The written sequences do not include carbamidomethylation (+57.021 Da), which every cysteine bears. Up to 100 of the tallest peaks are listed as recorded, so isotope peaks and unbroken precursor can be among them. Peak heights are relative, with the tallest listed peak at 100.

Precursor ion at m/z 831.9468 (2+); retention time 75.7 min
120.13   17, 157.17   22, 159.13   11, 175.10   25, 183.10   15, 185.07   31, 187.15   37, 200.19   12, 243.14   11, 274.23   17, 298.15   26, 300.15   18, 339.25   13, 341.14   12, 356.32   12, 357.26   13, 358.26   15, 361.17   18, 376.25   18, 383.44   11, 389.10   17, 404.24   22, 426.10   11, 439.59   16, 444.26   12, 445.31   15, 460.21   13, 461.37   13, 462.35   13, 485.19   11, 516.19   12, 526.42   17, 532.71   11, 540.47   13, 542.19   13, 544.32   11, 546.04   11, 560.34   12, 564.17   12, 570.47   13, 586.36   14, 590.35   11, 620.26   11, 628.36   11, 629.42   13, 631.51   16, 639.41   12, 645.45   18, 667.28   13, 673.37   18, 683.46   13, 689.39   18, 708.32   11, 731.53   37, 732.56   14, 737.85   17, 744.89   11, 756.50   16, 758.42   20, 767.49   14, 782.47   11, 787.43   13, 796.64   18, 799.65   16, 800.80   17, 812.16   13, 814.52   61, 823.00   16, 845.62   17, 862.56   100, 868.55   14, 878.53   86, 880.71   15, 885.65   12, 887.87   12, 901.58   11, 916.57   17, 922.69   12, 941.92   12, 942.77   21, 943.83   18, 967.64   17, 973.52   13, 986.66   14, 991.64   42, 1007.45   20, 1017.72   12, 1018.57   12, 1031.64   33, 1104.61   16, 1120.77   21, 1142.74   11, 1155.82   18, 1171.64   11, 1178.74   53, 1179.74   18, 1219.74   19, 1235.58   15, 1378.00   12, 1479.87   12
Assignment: SVVAQFN[Deamidated]ASQLITQR
Estimated confidence: fairly confident, 95%
Not ruled out: SVVAQFN[Deamidated]ASLQITQR, doubtful, 5%
Modifications: deamidation on N7
Theoretical neutral mass: 1661.8737 Da
Mass error: +3.2 ppm
Share of listed intensity explained: 20%
Protein: Prohibitin (TGME49_233100, A0A125YWW4)
Location: 135-149
Species: Toxoplasma gondii
Measured neutral mass: 1661.879 Da
Residues the ladder does not order: S1-V2, Q10-I12, T13-Q14
Peak identities for the first candidate: imm F (120.13) | y1-H2O (157.17) | a2 (159.13) | y1 (175.10) | b2 (187.15) | b4-H2O (339.25) | b4 (357.26) | y3 (404.24) | b5 (485.19) | y12 2+ (689.39) | y6 (758.42) | precursor-H2O 2+ (823.00) | y7 (845.62) | y8 (916.57) | y9 (1031.64) | y10 (1178.74) | y10 isotope (1179.74)

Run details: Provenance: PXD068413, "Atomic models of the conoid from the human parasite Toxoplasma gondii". Sampled organism(s): Toxoplasma gondii. The digestion used trypsin. Instrument used: Orbitrap Eclipse. The fragment scans are low resolution (about ±0.5 m/z).